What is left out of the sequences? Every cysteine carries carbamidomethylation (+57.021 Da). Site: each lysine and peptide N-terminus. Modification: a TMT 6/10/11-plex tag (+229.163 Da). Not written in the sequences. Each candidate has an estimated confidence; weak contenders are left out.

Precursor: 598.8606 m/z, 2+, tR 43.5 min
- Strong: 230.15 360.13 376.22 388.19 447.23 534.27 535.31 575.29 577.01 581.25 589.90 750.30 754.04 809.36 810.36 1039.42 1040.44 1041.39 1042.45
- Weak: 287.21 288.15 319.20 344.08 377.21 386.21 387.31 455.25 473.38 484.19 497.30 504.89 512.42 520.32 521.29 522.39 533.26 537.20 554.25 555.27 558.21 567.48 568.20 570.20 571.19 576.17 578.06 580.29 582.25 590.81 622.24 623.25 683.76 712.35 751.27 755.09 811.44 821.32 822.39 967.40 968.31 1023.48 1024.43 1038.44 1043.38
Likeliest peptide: GTPHQAK [firm, 99%]
Mods: only the fixed ones | Theoretical neutral mass: 1195.7079 Da | Precursor error: -1.0 ppm | Bond coverage: 6 of 6 | Order not fixed by the main ion series: none
Labelled peaks:
376.22 → y1 +K
447.23 → y2 +A
575.29 → y3 +Q
712.35 → y4 +H
809.36 → y5 +P
287.21 → b1 +G
388.19 → b2 +T
622.24 → b4 +PH
750.30 → b5 +Q
821.32 → b6 +A
360.13 → a2
589.90 → precursor-H2O++
377.21 → y1 isotope
576.17 → y3 isotope
751.27 → b5 isotope
810.36 → y5 isotope

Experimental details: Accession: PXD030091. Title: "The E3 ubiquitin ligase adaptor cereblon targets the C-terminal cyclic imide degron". Species listed for the study: Homo sapiens and Bos taurus. Conditions of this sample: strain: MM.1S; material: cells. Protease for the digest: trypsin. Fragment spectra were generated by CID and measured on Orbitrap Fusion Lumos. Fragment masses are of low resolution, good to about 0.5 m/z.